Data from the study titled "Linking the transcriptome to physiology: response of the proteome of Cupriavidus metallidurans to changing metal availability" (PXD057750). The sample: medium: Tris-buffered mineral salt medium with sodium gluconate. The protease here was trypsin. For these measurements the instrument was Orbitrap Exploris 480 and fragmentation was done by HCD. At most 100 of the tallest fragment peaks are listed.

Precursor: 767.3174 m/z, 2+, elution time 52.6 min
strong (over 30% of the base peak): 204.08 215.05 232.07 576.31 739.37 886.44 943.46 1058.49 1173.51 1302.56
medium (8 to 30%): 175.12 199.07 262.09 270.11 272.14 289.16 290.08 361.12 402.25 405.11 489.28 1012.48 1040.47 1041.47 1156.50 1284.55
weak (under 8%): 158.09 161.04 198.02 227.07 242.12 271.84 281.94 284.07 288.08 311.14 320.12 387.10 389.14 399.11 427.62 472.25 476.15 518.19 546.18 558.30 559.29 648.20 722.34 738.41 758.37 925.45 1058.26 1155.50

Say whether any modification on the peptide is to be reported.
Yes (carbamidomethylation on C2 and deamidation on N5).

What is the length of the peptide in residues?
13 residues.

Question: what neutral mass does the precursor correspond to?
In daltons, 1532.620, from (m/z − 1.00728) × 2.

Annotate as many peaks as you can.
175.12 → y1
289.16 → y2
402.25 → y3
489.28 → y4
576.31 → y5
739.37 → y6
886.44 → y7
943.46 → y8
1058.49 → y9
1173.51 → y10
1302.56 → y11
232.07 → b2
361.12 → b3
476.15 → b4
158.09 → y1-17
272.14 → y2-17
472.25 → y4-17
558.30 → y5-18
559.29 → y5-17
722.34 → y6-17
925.45 → y8-18
1040.47 → y9-18
1041.47 → y9-17
1155.50 → y10-18
1156.50 → y10-17
1284.55 → y11-18
204.08 → a2
262.09 → int(C[Carbamidomethyl]E-28)
288.08 → int(DN[Deamidated]G)
290.08 → int(C[Carbamidomethyl]E)
311.14 → int(FY)
320.12 → int(N[Deamidated]GF)
387.10 → int(C[Carbamidomethyl]ED-18)
405.11 → int(C[Carbamidomethyl]ED)

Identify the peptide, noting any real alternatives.
AC[Carbamidomethyl]EDN[Deamidated]GFYSSLNR 0.99

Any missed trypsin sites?
No missed sites.

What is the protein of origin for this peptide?
Bifunctional protein FolD (folD, Q1LP48), residues 56 to 68.